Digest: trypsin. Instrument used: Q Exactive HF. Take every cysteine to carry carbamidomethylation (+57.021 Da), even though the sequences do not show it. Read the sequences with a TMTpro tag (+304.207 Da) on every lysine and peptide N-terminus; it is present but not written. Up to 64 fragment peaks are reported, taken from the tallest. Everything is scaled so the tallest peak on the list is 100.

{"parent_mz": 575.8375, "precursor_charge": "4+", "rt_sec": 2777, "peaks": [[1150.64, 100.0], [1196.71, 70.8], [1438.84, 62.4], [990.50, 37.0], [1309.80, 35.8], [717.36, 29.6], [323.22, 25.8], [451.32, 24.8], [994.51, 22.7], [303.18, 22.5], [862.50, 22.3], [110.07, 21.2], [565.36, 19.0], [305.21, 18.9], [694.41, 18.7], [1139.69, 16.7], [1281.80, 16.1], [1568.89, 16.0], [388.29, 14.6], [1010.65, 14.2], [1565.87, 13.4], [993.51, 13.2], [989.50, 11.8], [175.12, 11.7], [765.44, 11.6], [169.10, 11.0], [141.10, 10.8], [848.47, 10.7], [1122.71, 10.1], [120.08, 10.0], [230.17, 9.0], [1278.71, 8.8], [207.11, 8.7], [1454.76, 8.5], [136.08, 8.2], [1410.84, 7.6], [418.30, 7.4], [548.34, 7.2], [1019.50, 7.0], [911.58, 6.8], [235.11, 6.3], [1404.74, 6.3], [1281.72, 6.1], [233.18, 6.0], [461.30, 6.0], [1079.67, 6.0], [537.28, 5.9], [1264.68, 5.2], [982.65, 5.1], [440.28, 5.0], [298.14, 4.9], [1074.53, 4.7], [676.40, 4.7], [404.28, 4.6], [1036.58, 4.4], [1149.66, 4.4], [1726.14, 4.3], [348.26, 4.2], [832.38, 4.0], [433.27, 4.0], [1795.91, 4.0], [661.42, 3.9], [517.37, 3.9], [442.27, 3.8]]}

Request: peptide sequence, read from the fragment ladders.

Neutral mass 2299.321 Da (precursor m/z 575.8375, 4+).

y ions read from the C-terminal end; the starting point is water plus a proton (19.018):
y1 451.32: +432.30 = K(+304.21)
y2 565.36: +114.04 = N
y3 694.41: +129.05 = E
y4 765.44: +71.03 = A
y5 862.50: +97.06 = P
From the end of the y ladder to the whole peptide (MH+): 1437.83 = a gap, left open

b ladder as read from the N-terminus, with a proton (1.007) as the base:
b(n) 911.58: +910.57 = a gap, left open
b(n) 1010.65: +99.07 = V
b(n) 1139.69: +129.04 = E
b(n) 1196.71: +57.02 = G
b(n) 1309.80: +113.09 = L/I
b(n) 1438.84: +129.04 = E

Result: [gap 910.57]VEGLEPAENK, incomplete where a mass is shown. I and L are not distinguished.

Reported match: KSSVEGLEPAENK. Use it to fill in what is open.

The gap of 910.57 is (+304.21)-K(+304.21)SS, calculated 910.573.
Peptide mass: 2299.321 Da (calculated).

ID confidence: 0.99
Annotation: 1196.71 = b6; 1438.84 = b8; 1309.80 = b7; 451.32 = y1; 862.50 = y5; 565.36 = y2; 305.21 = intact tag; 694.41 = y3; 1139.69 = b5; 1281.80 = a7; 1010.65 = b4; 765.44 = y4; 1410.84 = a8; 548.34 = y2-NH3; 911.58 = b3; 982.65 = a4; 298.14 = internal-EPA; 676.40 = y3-H2O